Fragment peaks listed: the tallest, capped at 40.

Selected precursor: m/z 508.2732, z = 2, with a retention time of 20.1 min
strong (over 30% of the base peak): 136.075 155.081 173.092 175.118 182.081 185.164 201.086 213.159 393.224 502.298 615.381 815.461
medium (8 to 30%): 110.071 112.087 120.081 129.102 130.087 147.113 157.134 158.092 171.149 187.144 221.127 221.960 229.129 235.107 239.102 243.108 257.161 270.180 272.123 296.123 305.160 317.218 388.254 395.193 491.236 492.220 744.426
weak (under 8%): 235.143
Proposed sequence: AEAEINAGLK - high, 99%
Modified residues: none | Molecular formula: C43H74N12O16 | Monoisotopic mass: 1014.5346 Da | Mass error: -2.7 ppm | Matched intensity: 39% | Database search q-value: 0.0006 | Measured neutral mass: 1014.532 Da | Stretches of unproven order: A1-E2, G8-L9
Annotation: y1-H2O 129.102, y1-NH3 130.087, y1 147.113, a2 173.092, b2 201.086, int(NAG) 243.108, b3 272.123, y3 317.218, y4 388.254, y5 502.298, y6 615.381, y7 744.426, y8 815.461

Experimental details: Protease used: trypsin. Instrument: Q Exactive, HCD.